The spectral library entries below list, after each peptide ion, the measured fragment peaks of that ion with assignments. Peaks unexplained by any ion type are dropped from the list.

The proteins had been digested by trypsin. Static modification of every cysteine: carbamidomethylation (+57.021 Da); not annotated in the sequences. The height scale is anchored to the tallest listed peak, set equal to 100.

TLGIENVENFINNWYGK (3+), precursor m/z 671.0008
781.374; 100 y6
1117.573; 77 b10
187.138; 71 a2
367.193; 54 y3
894.451; 43 y7
553.271; 32 y4
272.159; 29 b3
1155.565; 27 y9
727.409; 25 b7
839.406; 24 b8-NH3
204.131; 23 y2
667.317; 23 y5
764.351; 23 y6-NH3
1284.632; 18 y10
Est. probability: 0.99